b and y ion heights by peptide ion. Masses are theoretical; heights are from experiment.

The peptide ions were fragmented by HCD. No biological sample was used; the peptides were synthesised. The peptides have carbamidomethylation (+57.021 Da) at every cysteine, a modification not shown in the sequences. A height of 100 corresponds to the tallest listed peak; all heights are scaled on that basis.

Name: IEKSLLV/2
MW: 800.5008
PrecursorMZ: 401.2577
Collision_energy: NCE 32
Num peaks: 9
118.086 100 y1
231.170 34 y2
243.134 28 b2
371.229 30 b3
458.261 49 b4
559.381 48 y5
571.345 65 b5
684.429 16 b6
688.424 45 y6

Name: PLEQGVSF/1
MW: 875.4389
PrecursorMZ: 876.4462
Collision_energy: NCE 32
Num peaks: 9
211.144 49 b2
253.118 20 y2
340.187 100 b3
352.187 7 y3
468.245 51 b4
525.267 61 b5
537.267 7 y5
624.335 57 b6
711.367 16 b7

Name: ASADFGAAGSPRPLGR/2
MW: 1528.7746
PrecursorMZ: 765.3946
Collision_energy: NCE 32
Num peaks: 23
159.076 3 b2
175.119 6 y1
232.140 2 y2
345.140 6 b4
420.246 2 y8++
442.277 12 y4
455.764 2 y9++
491.283 1 y10++
492.209 1 b5
519.794 3 y11++
549.230 2 b6
593.328 100 y12++
620.267 2 b7
650.841 6 y13++
686.360 4 y14++
691.305 1 b8
695.431 2 y6
729.876 2 y15++
839.485 3 y8
910.522 2 y9
1038.580 3 y11
1088.512 5 b12
1355.670 3 b15

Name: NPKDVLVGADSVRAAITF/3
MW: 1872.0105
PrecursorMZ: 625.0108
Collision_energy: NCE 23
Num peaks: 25
166.086 59 y1
212.103 8 b2
267.134 62 y2
380.218 5 y3
383.727 3 b7++
412.237 3 b8++
447.756 4 b9++
451.255 1 y4
505.269 4 b10++
548.785 3 b11++
554.293 4 b5
667.377 9 b6
676.370 7 b13++
678.393 5 y6
711.889 5 b14++
747.407 54 b15++
766.446 9 b7
777.462 1 y7
803.949 100 b16++
823.467 4 b8
854.473 62 b17++
864.494 5 y8
894.504 1 b9
979.521 5 y9
1107.579 4 y11

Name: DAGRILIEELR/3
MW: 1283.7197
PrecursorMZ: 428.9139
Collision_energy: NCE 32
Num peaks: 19
175.119 26 y1
187.071 11 b2
200.601 3 b4++
257.143 3 b5++
288.203 50 y2
313.685 4 b6++
330.190 2 y5++
400.194 21 b4
417.246 32 y3
513.278 32 b5
521.324 2 y8++
546.288 94 y4
549.835 100 y9++
585.354 16 y10++
626.362 52 b6
659.372 37 y5
739.446 6 b7
772.456 5 y6
885.540 3 y7

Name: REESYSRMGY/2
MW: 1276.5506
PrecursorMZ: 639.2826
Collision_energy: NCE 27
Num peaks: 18
182.081 34 y1
239.103 58 y2
286.151 21 b2
370.143 20 y3
376.664 5 b6++
415.194 69 b3
454.715 100 b7++
502.226 14 b4
520.235 29 b8++
526.244 5 y4
548.746 30 b9++
613.276 15 y5
665.289 38 b5
752.321 19 b6
776.340 14 y6
863.372 68 y7
992.414 39 y8
1121.457 53 y9

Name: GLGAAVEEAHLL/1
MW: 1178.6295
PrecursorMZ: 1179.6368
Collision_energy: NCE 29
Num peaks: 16
245.186 2 y2
299.171 3 b4
370.208 7 b5
382.245 39 y3
453.282 14 y4
469.277 6 b6
582.325 11 y5
598.320 4 b7
711.367 17 y6
727.362 10 b8
798.399 18 b9
810.436 8 y7
881.473 6 y8
935.458 93 b10
1009.531 7 y10
1048.542 100 b11

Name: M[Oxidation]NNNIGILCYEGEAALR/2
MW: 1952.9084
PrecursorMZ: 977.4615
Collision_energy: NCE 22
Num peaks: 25
175.119 12 y1
262.086 8 b2
288.203 11 y2
359.240 12 y3
376.129 7 b3
430.277 13 y4
490.171 22 b4
603.255 100 b5
616.341 23 y6
660.277 10 b6
745.384 16 y7
773.361 30 b7
846.922 3 y15++
886.445 21 b8
908.447 20 y8
1046.476 7 b9
1068.478 56 y9
1181.562 84 y10
1209.539 4 b10
1294.646 13 y11
1338.582 6 b11
1351.667 93 y12
1464.752 10 y13
1524.646 3 b13
1578.794 3 y14

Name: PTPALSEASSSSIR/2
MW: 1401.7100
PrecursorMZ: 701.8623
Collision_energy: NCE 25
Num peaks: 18
175.119 1 y1
199.108 11 b2
367.198 4 b4
462.267 2 y4
480.282 5 b5
549.299 3 y5
567.314 1 b6
602.812 100 y12++
636.331 5 y6
653.336 7 y13++
696.356 1 b7
707.368 6 y7
767.393 1 b8
836.411 6 y8
923.443 16 y9
1036.527 7 y10
1107.564 2 y11
1204.617 16 y12

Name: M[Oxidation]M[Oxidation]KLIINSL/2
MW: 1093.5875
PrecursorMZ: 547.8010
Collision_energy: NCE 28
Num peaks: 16
132.102 32 y1
219.134 100 y2
295.078 17 b2
333.177 36 y3
381.716 8 b6++
423.173 8 b3
438.738 13 b7++
446.261 10 y4
482.254 27 b8++
536.257 31 b4
559.345 3 y5
649.341 84 b5
762.425 79 b6
800.524 12 y7
876.468 43 b7
963.500 14 b8

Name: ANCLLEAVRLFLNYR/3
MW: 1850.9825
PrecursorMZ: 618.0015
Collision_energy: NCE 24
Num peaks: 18
186.087 17 b2
346.118 18 b3
452.225 2 y3
459.202 4 b4
491.285 7 y7++
514.271 2 b9++
540.819 7 y8++
565.309 5 y4
570.813 1 b10++
572.286 3 b5
576.338 19 y9++
640.859 56 y10++
697.401 100 y11++
712.378 3 y5
753.943 63 y12++
825.462 3 y6
833.958 83 y13++
890.980 3 y14++

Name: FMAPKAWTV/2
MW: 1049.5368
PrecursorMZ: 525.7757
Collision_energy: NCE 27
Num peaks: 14
118.086 12 y1
219.134 14 y2
279.116 64 b2
350.153 17 b3
351.203 6 y6++
386.721 5 y7++
467.236 3 b8++
604.345 4 y5
646.338 2 b6
701.398 66 y6
772.435 100 y7
832.417 12 b7
903.476 15 y8
933.465 10 b8

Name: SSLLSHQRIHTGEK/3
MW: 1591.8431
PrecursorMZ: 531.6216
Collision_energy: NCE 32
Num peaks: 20
147.113 17 y1
175.071 18 b2
276.155 2 y2
288.155 9 b3
333.177 6 y3
401.239 3 b4
434.225 11 y4
455.249 3 b8++
484.767 7 y8++
553.297 20 y9++
571.283 8 y5
596.813 86 y10++
653.355 100 y11++
684.367 2 y6
709.897 65 y12++
723.876 6 b13++
753.413 15 y13++
840.469 2 y7
968.527 4 y8
1192.618 2 y10

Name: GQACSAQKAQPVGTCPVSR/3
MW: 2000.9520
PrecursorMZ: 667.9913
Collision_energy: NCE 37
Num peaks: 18
175.119 10 y1
186.087 44 b2
257.124 16 b3
262.151 3 y2
458.272 19 y4
486.750 5 y9++
618.303 12 y5
650.346 4 y12++
719.350 8 y6
776.372 64 y7
875.440 19 y8
902.415 6 b9
972.493 100 y9
1030.474 7 b10
1100.552 13 y10
1171.589 26 y11
1299.684 7 y12
1427.742 3 y13